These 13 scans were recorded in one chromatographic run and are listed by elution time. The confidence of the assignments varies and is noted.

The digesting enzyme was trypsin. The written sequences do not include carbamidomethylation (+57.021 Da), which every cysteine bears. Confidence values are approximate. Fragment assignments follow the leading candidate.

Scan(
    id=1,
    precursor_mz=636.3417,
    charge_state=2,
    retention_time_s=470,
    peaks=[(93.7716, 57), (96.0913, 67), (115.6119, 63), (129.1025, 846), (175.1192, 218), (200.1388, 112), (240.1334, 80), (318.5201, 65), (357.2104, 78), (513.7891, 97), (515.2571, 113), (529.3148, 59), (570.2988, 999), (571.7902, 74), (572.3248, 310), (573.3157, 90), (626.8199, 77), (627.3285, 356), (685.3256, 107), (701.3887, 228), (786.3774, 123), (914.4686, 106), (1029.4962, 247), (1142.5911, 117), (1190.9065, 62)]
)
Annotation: y1 (175.1192) | y5 (570.2988) | y6 (685.3256) | y7 (786.3774) | y8 (914.4686) | y9 (1029.4962) | y9++ (515.2571) | y10 (1142.5911) | y10++ (571.7902) | b3 (357.2104) | b6 (701.3887) | precursor-NH3++ (627.3285)
Assignment: KIDKTDPSNPR at M+1
Certainty: 99%
Competing matches: n/a
Order taken from the database: P7-P10

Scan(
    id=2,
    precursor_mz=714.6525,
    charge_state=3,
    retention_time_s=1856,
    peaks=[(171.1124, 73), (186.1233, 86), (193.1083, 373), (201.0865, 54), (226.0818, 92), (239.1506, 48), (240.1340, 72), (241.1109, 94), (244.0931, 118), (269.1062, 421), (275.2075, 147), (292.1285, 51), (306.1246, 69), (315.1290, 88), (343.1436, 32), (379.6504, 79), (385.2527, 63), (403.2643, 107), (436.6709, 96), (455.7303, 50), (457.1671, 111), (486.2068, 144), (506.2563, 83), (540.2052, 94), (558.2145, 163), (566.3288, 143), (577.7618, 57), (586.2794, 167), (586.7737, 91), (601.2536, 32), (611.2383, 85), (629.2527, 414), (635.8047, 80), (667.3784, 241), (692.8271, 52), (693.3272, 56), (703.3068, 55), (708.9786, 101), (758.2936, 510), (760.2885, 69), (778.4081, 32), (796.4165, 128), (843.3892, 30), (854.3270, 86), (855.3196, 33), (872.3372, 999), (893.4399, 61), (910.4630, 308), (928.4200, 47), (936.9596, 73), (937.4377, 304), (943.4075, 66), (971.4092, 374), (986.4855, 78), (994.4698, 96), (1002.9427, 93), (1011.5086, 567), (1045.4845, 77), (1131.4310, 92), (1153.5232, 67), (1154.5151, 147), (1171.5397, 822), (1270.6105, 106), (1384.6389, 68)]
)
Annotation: -
Assignment: none found

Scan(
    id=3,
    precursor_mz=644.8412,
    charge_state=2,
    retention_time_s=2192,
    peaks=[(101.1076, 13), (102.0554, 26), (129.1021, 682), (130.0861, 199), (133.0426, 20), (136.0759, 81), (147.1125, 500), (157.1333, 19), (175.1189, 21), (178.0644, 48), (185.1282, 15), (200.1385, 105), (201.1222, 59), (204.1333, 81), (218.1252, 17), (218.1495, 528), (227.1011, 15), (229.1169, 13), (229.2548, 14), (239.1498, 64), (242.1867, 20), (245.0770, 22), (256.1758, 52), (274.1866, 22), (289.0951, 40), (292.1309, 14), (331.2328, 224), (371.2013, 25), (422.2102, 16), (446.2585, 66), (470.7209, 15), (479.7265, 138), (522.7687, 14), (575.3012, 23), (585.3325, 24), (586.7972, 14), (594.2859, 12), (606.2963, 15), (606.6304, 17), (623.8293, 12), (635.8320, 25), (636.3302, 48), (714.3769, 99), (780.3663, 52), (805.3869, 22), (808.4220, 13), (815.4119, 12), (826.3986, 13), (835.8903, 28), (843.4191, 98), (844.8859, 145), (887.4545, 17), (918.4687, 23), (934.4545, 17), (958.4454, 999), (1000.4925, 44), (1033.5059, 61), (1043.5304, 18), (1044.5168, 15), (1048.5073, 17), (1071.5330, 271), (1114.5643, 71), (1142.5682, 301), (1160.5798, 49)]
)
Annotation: -
Assignment: no confident match

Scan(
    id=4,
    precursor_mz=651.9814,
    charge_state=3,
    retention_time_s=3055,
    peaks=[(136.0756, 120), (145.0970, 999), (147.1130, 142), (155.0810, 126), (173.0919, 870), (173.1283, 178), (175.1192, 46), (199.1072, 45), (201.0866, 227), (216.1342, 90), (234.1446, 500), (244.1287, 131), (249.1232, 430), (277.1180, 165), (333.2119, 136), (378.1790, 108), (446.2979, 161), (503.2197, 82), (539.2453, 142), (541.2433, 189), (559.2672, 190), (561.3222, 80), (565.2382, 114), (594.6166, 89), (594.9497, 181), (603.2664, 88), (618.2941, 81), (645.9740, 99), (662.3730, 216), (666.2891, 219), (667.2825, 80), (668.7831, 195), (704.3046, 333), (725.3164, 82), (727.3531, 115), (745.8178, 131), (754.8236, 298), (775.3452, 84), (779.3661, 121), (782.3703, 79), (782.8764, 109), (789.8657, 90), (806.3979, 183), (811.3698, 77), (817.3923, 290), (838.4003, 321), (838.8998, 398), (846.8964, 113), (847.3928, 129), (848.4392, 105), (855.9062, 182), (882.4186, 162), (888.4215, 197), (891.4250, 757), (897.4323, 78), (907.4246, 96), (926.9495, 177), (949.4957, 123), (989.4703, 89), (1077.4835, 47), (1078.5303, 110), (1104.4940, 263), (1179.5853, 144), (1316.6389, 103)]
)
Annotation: y1 (175.1192) | y5 (565.2382) | y6 (666.2891) | y7 (779.3661) | y8 (907.4246) | y14++ (789.8657) | y15++ (838.4003) | b2 (277.1180) | y9-NH3 (989.4703) | y10-H2O++ (559.2672) | y15-CH4SO++ (806.3979) | a2 (249.1232) | y15++ isotope (838.8998)
Assignment: FEPGEEKEVQLTEM[Oxidation]GGR at M+2
Certainty: 90%
Competing matches: n/a
Order taken from the database: F1-E2, G4-V9, E13-G16

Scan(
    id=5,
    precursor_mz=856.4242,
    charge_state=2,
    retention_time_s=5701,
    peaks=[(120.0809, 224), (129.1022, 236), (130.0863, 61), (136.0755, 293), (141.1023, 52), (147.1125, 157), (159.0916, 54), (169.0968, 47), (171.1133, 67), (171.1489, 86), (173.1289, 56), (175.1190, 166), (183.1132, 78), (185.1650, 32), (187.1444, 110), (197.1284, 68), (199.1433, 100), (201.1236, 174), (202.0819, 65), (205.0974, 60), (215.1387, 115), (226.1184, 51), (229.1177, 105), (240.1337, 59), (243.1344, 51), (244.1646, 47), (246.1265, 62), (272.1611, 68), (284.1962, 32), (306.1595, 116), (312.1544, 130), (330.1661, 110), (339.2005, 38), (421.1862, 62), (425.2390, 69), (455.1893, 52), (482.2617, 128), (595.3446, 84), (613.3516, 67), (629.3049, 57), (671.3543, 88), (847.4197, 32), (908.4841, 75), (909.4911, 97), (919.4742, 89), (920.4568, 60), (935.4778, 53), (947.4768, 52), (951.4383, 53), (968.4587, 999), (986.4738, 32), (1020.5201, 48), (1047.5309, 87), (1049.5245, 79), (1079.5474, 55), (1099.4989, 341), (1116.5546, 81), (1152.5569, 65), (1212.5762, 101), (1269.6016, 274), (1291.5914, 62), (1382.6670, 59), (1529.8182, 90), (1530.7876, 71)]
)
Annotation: y1 (175.1190) | y2 (306.1595) | y3 (421.1862) | y8 (919.4742) | y9 (1047.5309) | y11 (1291.5914) | b2 (205.0974) | F immonium (120.0809)
Assignment: FGLTDEQSQAIVDMR at M+2
Certainty: 75%
Competing matches: SIEIFCPENLSFQK (prob. 10%)
The evidence is split between these peptides.

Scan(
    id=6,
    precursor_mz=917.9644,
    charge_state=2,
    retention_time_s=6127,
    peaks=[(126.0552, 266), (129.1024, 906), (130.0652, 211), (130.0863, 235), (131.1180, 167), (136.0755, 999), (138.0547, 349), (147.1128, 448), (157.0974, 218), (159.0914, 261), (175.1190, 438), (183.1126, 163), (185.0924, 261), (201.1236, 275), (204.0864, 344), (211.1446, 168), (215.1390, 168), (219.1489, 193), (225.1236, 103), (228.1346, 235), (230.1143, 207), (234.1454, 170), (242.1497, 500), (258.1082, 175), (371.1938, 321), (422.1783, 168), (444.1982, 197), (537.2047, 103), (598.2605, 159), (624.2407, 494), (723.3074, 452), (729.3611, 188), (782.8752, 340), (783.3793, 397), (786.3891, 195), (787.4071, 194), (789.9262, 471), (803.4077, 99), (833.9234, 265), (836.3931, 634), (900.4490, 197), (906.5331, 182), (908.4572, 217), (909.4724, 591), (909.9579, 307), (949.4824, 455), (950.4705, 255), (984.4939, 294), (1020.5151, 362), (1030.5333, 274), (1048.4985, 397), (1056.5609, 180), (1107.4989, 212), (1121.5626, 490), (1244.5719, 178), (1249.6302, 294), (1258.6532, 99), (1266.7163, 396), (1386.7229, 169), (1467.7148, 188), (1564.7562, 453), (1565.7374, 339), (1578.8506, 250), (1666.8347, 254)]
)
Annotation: y1 (175.1190) | y3 (422.1783) | y4 (537.2047) | y5 (624.2407) | y6 (723.3074) | y7 (836.3931) | y8 (949.4824) | y9 (1020.5151) | y10 (1121.5626) | y11 (1249.6302) | y13 (1467.7148) | y14 (1564.7562) | y14++ (782.8752) | b2 (157.0974) | a2 (129.1024) | precursor-H2O++ (908.4572) | y14++ isotope (783.3793)
Assignment: GVLPSMQTAILVSDCSR at M+1
Certainty: 99%
Competing matches: n/a
Order taken from the database: G1-V2, S5-M6, C15-S16

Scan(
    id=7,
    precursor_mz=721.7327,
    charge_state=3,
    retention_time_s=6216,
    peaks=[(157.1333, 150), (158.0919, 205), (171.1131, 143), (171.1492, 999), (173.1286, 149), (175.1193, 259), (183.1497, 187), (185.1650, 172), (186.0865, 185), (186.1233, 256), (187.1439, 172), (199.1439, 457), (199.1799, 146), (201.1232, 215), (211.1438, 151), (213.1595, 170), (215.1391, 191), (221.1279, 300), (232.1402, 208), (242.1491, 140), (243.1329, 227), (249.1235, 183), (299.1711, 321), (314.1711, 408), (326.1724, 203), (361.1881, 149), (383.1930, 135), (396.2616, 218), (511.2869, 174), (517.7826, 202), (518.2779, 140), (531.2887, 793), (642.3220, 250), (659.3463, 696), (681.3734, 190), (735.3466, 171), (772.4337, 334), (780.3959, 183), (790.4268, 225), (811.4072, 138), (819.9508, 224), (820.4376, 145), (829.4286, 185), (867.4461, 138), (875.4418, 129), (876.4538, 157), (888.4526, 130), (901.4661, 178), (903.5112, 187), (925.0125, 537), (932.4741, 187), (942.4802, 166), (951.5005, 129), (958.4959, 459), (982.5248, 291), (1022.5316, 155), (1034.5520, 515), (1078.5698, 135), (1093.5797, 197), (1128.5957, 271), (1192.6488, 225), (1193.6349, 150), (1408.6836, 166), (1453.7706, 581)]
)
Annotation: y1 (175.1193) | y2 (232.1402) | y5 (531.2887) | y6 (659.3463) | y7 (772.4337) | y8 (901.4661) | y9 (958.4959) | y11 (1128.5957) | y14 (1453.7706) | y16++ (819.9508) | y18++ (925.0125) | y19++ (982.5248) | b2 (199.1439) | b3 (314.1711) | y1-NH3 (158.0919) | y6-NH3 (642.3220) | a2 (171.1492) | internal LG (171.1131) | internal PL-CO (183.1497) | internal QG (186.0865) | internal GK (186.1233) | internal PL (211.1438) | internal EI-CO (215.1391) | internal IQ (242.1491) | internal EI (243.1329) | internal IQG (299.1711) | internal DPL (326.1724) | internal DPLG (383.1930) | internal PLGK (396.2616)
Assignment: VVDPLGKPLDGLGEIQGIEGR at M+1
Certainty: 99%
Competing matches: n/a
Order taken from the database: P4-L5, G6-K7, P8-D10, G11-L12, G17-E19

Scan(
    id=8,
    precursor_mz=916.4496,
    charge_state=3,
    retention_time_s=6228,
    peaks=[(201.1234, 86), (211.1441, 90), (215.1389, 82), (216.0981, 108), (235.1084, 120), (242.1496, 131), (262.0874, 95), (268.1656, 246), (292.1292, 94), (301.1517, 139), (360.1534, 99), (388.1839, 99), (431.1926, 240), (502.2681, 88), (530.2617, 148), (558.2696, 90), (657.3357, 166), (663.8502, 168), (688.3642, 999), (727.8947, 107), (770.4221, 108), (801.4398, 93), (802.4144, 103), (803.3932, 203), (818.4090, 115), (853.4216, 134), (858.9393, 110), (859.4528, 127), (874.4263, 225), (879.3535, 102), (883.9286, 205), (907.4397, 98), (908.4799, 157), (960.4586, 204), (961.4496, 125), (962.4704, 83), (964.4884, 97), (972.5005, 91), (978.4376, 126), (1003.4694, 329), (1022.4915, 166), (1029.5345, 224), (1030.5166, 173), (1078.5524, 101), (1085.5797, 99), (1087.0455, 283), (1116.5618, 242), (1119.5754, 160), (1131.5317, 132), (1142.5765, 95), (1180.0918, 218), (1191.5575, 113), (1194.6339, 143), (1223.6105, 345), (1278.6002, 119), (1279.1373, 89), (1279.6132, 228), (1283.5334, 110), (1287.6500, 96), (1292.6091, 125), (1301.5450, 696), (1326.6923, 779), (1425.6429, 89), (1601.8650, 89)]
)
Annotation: y6 (688.3642) | y7 (803.3932) | y8 (874.4263) | y9 (1003.4694) | y10 (1116.5618) | y12 (1326.6923) | y12++ (663.8502) | y13++ (727.8947) | y14 (1601.8650) | y14++ (801.4398) | y15++ (858.9393) | y16++ (908.4799) | y17++ (972.5005) | y18++ (1029.5345) | y19++ (1087.0455) | y20++ (1180.0918) | y21++ (1223.6105) | y22++ (1287.6500) | b3 (301.1517) | b4 (388.1839) | y22-NH3++ (1279.1373) | internal VT (201.1234) | internal PL (211.1441) | internal QS (216.0981)
Assignment: TAQSWDNQVDFKPLLEADPEVTSR at M+1
Certainty: 99%
Competing matches: n/a
Order taken from the database: T1-A2, P13-L14, P19-R24

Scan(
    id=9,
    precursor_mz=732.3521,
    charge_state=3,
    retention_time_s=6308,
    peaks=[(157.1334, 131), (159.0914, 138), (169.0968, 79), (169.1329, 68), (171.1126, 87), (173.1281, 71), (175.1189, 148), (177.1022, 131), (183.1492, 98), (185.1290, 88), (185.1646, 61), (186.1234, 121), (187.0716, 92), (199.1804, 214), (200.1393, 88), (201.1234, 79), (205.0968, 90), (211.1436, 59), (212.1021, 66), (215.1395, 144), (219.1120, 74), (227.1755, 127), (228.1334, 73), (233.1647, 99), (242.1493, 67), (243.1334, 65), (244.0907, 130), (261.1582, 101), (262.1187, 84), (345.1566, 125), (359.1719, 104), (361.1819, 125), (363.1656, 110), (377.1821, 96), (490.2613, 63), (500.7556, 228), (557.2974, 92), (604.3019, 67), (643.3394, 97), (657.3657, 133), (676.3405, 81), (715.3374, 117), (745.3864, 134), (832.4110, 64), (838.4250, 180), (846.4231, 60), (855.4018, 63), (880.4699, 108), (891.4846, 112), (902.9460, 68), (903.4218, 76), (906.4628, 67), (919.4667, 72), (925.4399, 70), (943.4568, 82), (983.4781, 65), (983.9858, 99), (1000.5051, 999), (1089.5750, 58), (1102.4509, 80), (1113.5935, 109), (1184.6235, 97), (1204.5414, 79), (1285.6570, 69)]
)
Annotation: y1 (175.1189) | y3++ (186.1234) | y17++ (919.4667) | y18++ (983.9858) | b11 (1184.6235) | b12 (1285.6570) | a2 (201.1234)
Assignment: LDENSNVLVISTEGDTDPVR plus a sodium ion in place of a proton (+21.982 Da), site not determined
Certainty: 25%
Competing matches: n/a

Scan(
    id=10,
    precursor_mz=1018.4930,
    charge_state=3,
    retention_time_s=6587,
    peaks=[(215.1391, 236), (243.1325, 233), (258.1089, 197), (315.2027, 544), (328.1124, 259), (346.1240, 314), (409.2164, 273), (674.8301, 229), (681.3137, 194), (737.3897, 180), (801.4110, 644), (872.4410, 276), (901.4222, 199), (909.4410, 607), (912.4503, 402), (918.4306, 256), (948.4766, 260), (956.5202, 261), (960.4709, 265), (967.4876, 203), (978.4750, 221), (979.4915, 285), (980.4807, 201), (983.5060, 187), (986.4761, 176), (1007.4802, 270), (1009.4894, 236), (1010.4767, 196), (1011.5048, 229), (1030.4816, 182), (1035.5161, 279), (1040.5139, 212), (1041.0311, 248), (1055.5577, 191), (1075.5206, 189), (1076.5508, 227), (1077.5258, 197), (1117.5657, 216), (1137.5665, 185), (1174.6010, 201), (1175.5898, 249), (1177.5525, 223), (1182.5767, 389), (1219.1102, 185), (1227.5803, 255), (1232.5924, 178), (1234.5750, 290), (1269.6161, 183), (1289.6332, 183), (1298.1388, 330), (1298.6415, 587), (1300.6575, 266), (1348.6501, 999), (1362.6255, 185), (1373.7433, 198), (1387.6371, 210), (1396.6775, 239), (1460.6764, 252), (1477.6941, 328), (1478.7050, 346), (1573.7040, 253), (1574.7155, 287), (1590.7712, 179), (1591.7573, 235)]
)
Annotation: y3 (409.2164) | y6 (737.3897) | y8 (909.4410) | y12 (1348.6501) | y12++ (674.8301) | y13 (1477.6941) | y14 (1590.7712) | b10 (918.4306) | b14 (1460.6764) | y11-NH3 (1234.5750) | y13 isotope (1478.7050)
Assignment: QAIGGGFADTWQEVIEPDNIGDQTVYAR at M+3
Certainty: 90%
Competing matches: n/a
Order taken from the database: Q1-T10, W11-V14, P17-I20, G21-D22, Q23-V25, Y26-R28

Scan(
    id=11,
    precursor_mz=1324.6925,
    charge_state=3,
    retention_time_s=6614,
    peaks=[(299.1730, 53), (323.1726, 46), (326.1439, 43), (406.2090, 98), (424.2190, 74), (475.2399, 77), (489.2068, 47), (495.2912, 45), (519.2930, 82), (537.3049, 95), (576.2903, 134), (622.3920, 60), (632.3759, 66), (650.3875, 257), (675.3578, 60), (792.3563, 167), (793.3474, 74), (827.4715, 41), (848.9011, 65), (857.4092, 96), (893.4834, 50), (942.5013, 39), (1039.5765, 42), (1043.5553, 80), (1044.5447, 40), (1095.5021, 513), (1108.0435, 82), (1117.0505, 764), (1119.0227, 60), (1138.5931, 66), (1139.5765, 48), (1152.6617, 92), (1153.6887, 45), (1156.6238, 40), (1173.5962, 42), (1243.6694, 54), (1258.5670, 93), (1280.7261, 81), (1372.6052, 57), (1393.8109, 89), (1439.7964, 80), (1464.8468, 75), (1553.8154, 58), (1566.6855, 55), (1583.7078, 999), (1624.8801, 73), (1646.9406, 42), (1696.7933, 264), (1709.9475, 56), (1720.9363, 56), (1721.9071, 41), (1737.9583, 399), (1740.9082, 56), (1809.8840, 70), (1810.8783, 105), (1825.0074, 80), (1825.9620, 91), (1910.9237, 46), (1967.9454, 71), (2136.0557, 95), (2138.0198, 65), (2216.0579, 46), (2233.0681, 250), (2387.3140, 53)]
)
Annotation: y4 (475.2399) | y5 (576.2903) | y6 (675.3578) | y9 (1095.5021) | y10 (1258.5670) | y11 (1372.6052) | y13 (1583.7078) | y13++ (792.3563) | y14 (1696.7933) | y14++ (848.9011) | y15 (1809.8840) | y16 (1910.9237) | y17 (1967.9454) | y19 (2136.0557) | y20 (2233.0681) | y20++ (1117.0505) | y21++ (1173.5962) | b3 (299.1730) | b5 (495.2912) | b10 (1039.5765) | b11 (1152.6617) | b12 (1280.7261) | b13 (1393.8109) | b14 (1464.8468) | b15 (1624.8801) | b16 (1737.9583) | b23 (2387.3140) | y13-NH3 (1566.6855) | y20-NH3 (2216.0579) | y20-H2O++ (1108.0435) | b9-H2O (893.4834) | b16-NH3 (1720.9363) | internal PPAG (323.1726) | internal PNN (326.1439) | internal PPAGT (424.2190) | internal PNNY (489.2068) | internal PPAGTI (537.3049) | y15 isotope (1810.8783)
Assignment: LANPVSLTDKIQLACLPPAGTILPNNYPCYVTGWGR at M+2
Certainty: 99%
Competing matches: n/a
Order taken from the database: L1-N3, P4-V5, S6-K10, P18-A19, P24-N25, P28-Y30, G33-R36

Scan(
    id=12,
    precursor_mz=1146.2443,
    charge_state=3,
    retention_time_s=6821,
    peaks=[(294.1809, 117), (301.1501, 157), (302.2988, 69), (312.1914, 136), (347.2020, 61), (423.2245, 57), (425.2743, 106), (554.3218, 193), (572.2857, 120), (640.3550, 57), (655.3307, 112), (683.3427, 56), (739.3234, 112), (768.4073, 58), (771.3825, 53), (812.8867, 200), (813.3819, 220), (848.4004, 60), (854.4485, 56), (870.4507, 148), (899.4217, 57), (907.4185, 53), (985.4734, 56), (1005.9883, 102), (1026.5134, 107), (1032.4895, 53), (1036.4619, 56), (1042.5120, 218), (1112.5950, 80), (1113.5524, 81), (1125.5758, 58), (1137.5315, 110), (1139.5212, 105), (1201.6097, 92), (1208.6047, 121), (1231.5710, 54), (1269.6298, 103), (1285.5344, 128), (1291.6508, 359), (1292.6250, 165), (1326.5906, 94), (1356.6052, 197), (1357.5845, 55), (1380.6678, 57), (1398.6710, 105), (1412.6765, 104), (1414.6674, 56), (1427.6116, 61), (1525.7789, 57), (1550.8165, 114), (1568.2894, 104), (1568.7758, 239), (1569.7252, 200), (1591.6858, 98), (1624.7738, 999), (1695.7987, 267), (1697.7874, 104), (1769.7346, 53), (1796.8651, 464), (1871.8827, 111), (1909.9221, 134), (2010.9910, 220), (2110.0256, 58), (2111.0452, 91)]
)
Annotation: y3 (347.2020) | y6 (640.3550) | y7 (771.3825) | y8 (870.4507) | y9 (985.4734) | y10 (1042.5120) | y12 (1269.6298) | y13 (1398.6710) | y15 (1624.7738) | y15++ (812.8867) | y16 (1695.7987) | y16++ (848.4004) | y17 (1796.8651) | y18 (1909.9221) | y19 (2010.9910) | y19++ (1005.9883) | y20 (2110.0256) | y24++ (1291.6508) | y26++ (1412.6765) | y29++ (1568.2894) | b3 (301.1501) | b8 (854.4485) | y13-H2O (1380.6678) | internal PTI-H2O (294.1809) | internal PTI (312.1914) | internal PTIL (425.2743) | y15++ isotope (813.3819) | y20 isotope (2111.0452)
Assignment: TAQPTILEPMMLVTITAPEENLGDVMGHVTAR at M+1
Certainty: 99%
Competing matches: n/a
Order taken from the database: T1-Q3, P4-I6, L7-E8, P9-L12, P18-E19, N21-L22, G27-V29, T30-R32

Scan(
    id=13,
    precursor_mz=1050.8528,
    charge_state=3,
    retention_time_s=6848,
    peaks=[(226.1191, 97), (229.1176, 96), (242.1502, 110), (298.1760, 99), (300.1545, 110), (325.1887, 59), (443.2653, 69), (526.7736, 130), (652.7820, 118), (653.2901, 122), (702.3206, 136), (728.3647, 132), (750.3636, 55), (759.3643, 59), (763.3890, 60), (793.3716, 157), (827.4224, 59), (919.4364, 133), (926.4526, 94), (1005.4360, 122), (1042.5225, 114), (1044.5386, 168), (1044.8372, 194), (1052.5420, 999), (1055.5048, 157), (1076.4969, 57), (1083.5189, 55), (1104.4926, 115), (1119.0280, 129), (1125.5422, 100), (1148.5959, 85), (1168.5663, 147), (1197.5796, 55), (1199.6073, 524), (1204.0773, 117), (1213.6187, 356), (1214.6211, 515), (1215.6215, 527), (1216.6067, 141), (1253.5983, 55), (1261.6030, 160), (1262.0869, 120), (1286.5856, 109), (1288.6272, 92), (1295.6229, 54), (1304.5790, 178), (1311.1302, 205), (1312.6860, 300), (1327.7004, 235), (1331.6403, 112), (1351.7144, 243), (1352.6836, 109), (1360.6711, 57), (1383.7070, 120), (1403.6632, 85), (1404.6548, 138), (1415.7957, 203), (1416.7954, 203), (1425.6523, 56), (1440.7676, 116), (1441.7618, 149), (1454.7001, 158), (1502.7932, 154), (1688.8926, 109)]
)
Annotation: y6 (728.3647) | y7 (827.4224) | y9 (1052.5420) | y9++ (526.7736) | y10 (1199.6073) | y11 (1312.6860) | y12 (1383.7070) | y22++ (1295.6229) | b2 (229.1176) | b3 (300.1545) | b11 (1304.5790) | b11++ (652.7820) | b12++ (702.3206) | b16++ (919.4364) | b13-NH3++ (750.3636) | b14-H2O++ (793.3716) | b23-H2O++ (1288.6272) | precursor-NH3+++ (1044.8372) | internal PQV (325.1887)
Assignment: EVAPYKEQDEDVLSYALFPQVATDFFK at M+1
Certainty: 90%
Competing matches: n/a
Order taken from the database: E1-V2, P4-Y5, K6-D11, L13-Y15, P19-Q20, A22-K27